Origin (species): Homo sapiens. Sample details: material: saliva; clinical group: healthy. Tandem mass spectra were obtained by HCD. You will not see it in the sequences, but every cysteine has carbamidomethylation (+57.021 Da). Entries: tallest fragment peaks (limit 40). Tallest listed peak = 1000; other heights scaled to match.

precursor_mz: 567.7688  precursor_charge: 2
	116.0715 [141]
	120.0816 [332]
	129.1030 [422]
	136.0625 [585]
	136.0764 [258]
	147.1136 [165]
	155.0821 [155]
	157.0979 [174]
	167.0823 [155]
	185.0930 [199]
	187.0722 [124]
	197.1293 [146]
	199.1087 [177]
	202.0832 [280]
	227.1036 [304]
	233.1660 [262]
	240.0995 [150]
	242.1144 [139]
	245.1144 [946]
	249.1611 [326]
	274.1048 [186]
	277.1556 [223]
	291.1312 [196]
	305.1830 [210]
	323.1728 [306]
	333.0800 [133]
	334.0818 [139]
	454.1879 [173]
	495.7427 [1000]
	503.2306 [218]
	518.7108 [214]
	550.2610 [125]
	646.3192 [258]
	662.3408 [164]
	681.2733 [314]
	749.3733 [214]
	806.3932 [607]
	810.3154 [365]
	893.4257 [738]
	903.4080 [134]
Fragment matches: y1 +K at 147.1136; y3 +GT at 305.1830; y6 +LEN[+0.9840] at 662.3408; y7 +S at 749.3733; y8 +G at 806.3932; y9 +S at 893.4257; y10++ +P at 495.7427; b3 +SGP at 242.1144; y1-H2O at 129.1030; int N[+0.9840]GT at 274.1048
Candidate: SGPSGSLEN[+0.9840]GTK
Probability correct: 99%
Mods: deamidation on N9
Monoisotopic mass: 1133.5200 Da
Mass error: +2.6 ppm
Share of listed intensity explained: 34%
Source protein: Tripartite motif-containing protein 29 (TRIM29, Q14134)
Residues: 23-34
Precursor neutral mass: 1133.523 Da
Residues the ladder does not order: S1-G2, L7-N9, G10-T11